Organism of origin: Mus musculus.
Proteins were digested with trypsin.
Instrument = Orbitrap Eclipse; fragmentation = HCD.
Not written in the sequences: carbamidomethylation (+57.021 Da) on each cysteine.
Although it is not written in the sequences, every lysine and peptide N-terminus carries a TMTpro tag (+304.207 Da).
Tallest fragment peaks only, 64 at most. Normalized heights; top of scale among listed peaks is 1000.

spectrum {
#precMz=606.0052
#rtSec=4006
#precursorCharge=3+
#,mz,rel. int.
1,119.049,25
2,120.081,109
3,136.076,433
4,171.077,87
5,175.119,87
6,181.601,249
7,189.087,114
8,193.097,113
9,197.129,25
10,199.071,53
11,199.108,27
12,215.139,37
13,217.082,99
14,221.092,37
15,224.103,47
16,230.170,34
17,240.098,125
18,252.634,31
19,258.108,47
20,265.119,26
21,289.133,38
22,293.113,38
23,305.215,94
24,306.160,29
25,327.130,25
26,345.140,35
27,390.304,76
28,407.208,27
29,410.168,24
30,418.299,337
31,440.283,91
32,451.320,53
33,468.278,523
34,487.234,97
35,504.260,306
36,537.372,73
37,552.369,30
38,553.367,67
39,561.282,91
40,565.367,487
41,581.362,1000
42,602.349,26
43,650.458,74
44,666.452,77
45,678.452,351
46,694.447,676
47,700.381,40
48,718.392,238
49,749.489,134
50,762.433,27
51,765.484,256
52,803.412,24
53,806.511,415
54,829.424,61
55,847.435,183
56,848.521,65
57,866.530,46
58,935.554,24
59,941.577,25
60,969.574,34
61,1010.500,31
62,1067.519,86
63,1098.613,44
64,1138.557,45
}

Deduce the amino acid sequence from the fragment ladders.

The precursor at m/z 606.0052 with charge 3+ has a neutral mass of 1814.994 Da.

Start at 19.018 (water plus a proton) and follow the y series from the C-terminus:
y1 175.119: +156.101 = R
y2 306.160: +131.041 = M
y3 407.208: +101.048 = T
y4 504.260: +97.052 = P
y6 718.392: +214.132 = tentatively L/I + T, order unknown
y7 847.435: +129.043 = E
y8 1010.500: +163.065 = Y
y9 1067.519: +57.019 = G
y10 1138.557: +71.038 = A
From the last y ion to the intact peptide (MH+): 677.44 = a gap that this step does not resolve

b series, reading in from the N-terminus, initial value a proton (1.007):
b1 418.299: +417.292 = L/I with the terminal +304.21
b2 565.367: +147.068 = F
b3 678.452: +113.085 = L/I
b4 749.489: +71.037 = A
b5 806.511: +57.022 = G
b6 969.574: +163.063 = Y
b7 1098.613: +129.039 = E

Result: LFLAGYE[214.132 Da]PTMR, incomplete where a mass is shown. Read L as L or I.

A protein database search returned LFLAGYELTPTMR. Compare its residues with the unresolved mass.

The gap of 214.132 is LT, calculated 214.132.
Total: 1814.993 Da calculated, 1814.994 Da from the precursor.

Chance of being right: 0.99
Peaks accounted for:
m/z 565.367: b2
m/z 136.076: immonium Y
m/z 806.511: b5
m/z 678.452: b3
m/z 418.299: b1
m/z 504.260: y4
m/z 718.392: y6
m/z 847.435: y7
m/z 749.489: b4
m/z 193.097: internal GY-CO
m/z 120.081: immonium F
m/z 487.234: y4-NH3
m/z 305.215: intact tag
m/z 175.119: y1
m/z 1067.519: y9
m/z 390.304: a1
m/z 650.458: a3
m/z 537.372: a2
m/z 829.424: y7-H2O
m/z 1138.557: y10
m/z 1098.613: b7
m/z 700.381: y6-H2O
m/z 293.113: internal YE
m/z 289.133: y2-NH3
m/z 221.092: internal GY
m/z 215.139: internal LT
m/z 969.574: b6
m/z 1010.500: y8
m/z 252.634: y4 2+
m/z 306.160: y2
m/z 407.208: y3
m/z 199.108: internal TP
m/z 265.119: internal YE-CO
m/z 941.577: a6
m/z 197.129: internal LT-H2O